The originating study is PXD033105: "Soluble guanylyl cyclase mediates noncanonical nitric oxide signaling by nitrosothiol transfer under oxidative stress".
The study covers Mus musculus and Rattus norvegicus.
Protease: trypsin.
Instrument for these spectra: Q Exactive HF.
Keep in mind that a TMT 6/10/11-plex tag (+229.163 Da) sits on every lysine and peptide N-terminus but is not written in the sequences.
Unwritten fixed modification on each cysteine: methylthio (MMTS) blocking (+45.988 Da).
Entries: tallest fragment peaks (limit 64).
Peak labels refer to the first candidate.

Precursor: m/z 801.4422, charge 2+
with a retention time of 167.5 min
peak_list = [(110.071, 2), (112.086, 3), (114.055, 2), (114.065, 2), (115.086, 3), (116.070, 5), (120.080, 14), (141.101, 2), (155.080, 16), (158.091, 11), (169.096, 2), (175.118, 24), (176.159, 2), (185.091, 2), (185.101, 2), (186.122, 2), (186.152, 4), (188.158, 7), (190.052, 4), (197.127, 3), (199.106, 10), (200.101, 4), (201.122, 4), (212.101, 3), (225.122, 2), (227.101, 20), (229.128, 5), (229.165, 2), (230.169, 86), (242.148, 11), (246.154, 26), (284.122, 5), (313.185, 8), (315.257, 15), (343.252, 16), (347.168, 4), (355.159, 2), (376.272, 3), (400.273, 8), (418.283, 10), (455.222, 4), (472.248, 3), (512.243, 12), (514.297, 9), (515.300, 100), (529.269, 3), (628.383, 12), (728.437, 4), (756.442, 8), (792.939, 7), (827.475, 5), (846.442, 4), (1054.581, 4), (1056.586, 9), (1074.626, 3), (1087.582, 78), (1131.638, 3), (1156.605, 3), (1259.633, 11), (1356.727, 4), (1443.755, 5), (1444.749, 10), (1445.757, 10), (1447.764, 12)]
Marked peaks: 175.118 -> y1 +R | 246.154 -> y2 +A | 472.248 -> y4 +PE | 529.269 -> y5 +G | 846.442 -> y8 +AFV | 1087.582 -> y10 +LQ | 1259.633 -> y12 +GD | 343.252 -> b1 +I | 400.273 -> b2 +G | 515.300 -> b3 +D | 628.383 -> b4 +L | 756.442 -> b5 +Q | 827.475 -> b6 +A | 1356.727 -> b11 | 158.091 -> y1-NH3 | 229.128 -> y2-NH3 | 455.222 -> y4-NH3 | 512.243 -> y5-NH3 | 1056.586 -> b8-NH3 | 315.257 -> a1 | 155.080 -> internal GP | 199.106 -> internal PE-CO | 200.101 -> internal QA | 227.101 -> internal PE | 242.148 -> internal LQ | 284.122 -> internal GPE | 313.185 -> internal LQA | 347.168 -> internal QAF | 355.159 -> internal GPEA | 112.086 -> R-NH3 immonium | 120.080 -> F immonium | 230.169 -> whole tag
Interpretation: IGDLQAFVGPEAR (secure)
Modified residues: only the fixed ones | Chemical formula: C69[13C]4H117N18[15N]O21 | Monoisotopic mass: 1600.8776 Da | Bond coverage: 10 of 12 | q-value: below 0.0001 | Species: Rattus norvegicus | Observed mass: 1600.870 Da | Stretches of unproven order: F7-V8, P10-E11